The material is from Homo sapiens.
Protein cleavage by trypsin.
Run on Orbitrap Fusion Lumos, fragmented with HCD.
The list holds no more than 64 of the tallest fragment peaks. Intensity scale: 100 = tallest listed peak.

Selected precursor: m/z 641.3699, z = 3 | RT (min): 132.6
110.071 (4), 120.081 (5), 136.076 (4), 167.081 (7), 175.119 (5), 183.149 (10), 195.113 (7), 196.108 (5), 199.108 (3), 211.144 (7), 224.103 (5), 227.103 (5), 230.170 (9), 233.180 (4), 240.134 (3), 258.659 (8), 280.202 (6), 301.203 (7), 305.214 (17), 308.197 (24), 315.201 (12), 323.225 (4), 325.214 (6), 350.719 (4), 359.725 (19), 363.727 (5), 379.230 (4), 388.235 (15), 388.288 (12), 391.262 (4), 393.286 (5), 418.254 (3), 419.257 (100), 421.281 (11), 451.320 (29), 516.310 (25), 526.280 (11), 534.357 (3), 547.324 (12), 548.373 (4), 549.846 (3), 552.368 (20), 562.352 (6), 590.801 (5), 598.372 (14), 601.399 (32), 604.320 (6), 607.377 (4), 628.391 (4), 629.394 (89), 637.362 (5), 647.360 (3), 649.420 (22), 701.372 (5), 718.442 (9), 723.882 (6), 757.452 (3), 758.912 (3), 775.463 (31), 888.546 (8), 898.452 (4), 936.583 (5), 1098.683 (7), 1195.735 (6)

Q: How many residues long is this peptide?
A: The peptide has 12 residues.

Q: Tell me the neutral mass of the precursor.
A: Result 1921.088 Da; calc: (m/z − 1.00728) × 3.

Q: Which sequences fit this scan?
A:
- [TMTpro]-NPLPPILGS[Phospho]PTK[TMTpro] (very high, 99%)

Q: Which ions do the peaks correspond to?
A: 419.257 is b1+, 629.394 is b3+, 601.399 is a3+, 775.463 is y5-H3PO4+, 451.320 is y1+, 516.310 is b2+, 308.197 is int(PLP), 649.420 is y3+, 552.368 is y2+, 359.725 is y4-H3PO4++, 305.214 is cleaved tag, 388.235 is y5-H3PO4++, 598.372 is y9-H3PO4++, 421.281 is int(LPPI), 183.149 is int(PL-CO), 718.442 is y4-H3PO4+, 888.546 is y6-H3PO4+, 195.113 is int(PP), 1098.683 is y8-H3PO4+, 211.144 is int(PL), 1195.735 is y9-H3PO4+, 325.214 is y3++, 936.583 is b6+, 391.262 is a1+, 534.357 is y2-H2O+, 549.846 is y8-H3PO4++, 647.360 is y9++, 199.108 is int(PT)

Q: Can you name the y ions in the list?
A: y1, y2, y3 and y9.